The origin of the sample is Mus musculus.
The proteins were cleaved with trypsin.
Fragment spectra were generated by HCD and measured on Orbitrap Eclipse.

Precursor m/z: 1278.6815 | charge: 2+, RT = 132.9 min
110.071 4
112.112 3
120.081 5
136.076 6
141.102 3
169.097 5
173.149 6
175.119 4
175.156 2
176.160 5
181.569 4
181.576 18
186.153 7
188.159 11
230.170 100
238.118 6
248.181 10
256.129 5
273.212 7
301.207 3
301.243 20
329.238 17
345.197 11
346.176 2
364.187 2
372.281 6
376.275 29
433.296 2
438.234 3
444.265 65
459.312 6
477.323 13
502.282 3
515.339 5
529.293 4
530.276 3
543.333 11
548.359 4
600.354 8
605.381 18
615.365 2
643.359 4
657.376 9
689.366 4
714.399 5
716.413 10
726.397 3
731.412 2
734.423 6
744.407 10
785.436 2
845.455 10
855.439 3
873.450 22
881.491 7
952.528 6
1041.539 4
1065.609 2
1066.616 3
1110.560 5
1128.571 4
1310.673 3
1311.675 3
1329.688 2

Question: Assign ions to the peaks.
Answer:
- y1 +K[TMT6plex], 376.275
- y2 +T, 477.323
- y3 +A, 548.359
- y4 +G, 605.381
- y5 +E, 734.423
- y6 +F, 881.491
- y7 +A, 952.528
- y8 +L, 1065.609
- b1 +[TMT6plex]-V, 329.238
- b2 +D, 444.265
- b3 +V, 543.333
- b4 +G, 600.354
- b5 +G, 657.376
- b6 +S, 744.407
- b7 +E, 873.450
- b9 +PA, 1041.539
- b10 +S, 1128.571
- y2-H2O, 459.312
- y5-H2O, 716.413
- b6-H2O, 726.397
- b7-H2O, 855.439
- b10-H2O, 1110.560
- b12-H2O, 1310.673
- a1, 301.243
- a3, 515.339
- a7, 845.455
- int. PA-CO, 141.102
- int. PA, 169.097
- int. PAS-H2O, 238.118
- int. PAS, 256.129
- int. LSY-H2O, 346.176
- int. LSY, 364.187
- Imm-F, 120.081
- Imm-Y, 136.076
- whole tag, 230.170
- y8 iso1, 1066.616
- b12-H2O iso1, 1311.675

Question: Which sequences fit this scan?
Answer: [TMT6plex]-VDVGGSEPASLSYLAFEGATK[TMT6plex]
Est. probability: 99%

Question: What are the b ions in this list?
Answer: b1, b2, b3, b4, b5, b6, b7, b9 and b10.

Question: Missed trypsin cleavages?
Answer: Zero missed sites.